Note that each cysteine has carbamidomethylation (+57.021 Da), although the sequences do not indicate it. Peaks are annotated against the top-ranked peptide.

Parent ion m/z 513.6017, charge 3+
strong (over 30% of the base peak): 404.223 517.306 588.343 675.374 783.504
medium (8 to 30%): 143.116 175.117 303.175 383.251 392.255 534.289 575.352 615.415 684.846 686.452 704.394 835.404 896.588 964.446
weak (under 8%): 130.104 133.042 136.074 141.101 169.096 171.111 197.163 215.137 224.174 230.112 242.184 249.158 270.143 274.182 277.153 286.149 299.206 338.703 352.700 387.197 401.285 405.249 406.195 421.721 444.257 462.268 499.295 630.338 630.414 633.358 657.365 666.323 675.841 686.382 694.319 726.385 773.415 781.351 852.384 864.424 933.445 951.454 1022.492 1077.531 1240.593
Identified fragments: [(175.117, "y1"), (303.175, "y2"), (404.223, "y3"), (517.306, "y4"), (588.343, "y5"), (675.374, "y6"), (835.404, "y7"), (964.446, "y8"), (1077.531, "y9"), (1240.593, "y10"), (684.846, "y11^2"), (171.111, "b2"), (299.206, "b3"), (462.268, "b4"), (575.352, "b5"), (704.394, "b6"), (352.700, "b6^2"), (864.424, "b7"), (951.454, "b8"), (1022.492, "b9"), (286.149, "y2-NH3"), (387.197, "y3-NH3"), (499.295, "y4-H2O"), (657.365, "y6-H2O"), (675.841, "y11-H2O^2"), (141.101, "b3-H2O^2"), (444.257, "b4-H2O"), (686.382, "b6-H2O"), (933.445, "b8-H2O"), (143.116, "a2"), (215.137, "int(LT)"), (230.112, "int(TQ)"), (249.158, "int(YL-CO)"), (277.153, "int(YL)"), (405.249, "int(KYL)"), (406.195, "int(YLE)"), (534.289, "int(KYLE)"), (133.042, "imm. C(cam)"), (136.074, "imm. Y")]
Ranked matches:
* AVKYLECSALTQR (confidence 99%)
Molecular formula: C66H111N19O21S; Calculated mass: 1537.7923 Da; Precursor error: -5.8 ppm; Intensity explained: 66%; Bond coverage: 11 of 12; Source protein: Ras-related C3 botulinum toxin substrate 1 (Rac1, P63001); Location: 151-163

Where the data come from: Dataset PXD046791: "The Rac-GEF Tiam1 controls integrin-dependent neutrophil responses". Derived from Mus musculus. Cleavage enzyme: trypsin. Mass spectrometer Orbitrap Fusion Lumos, fragmentation HCD.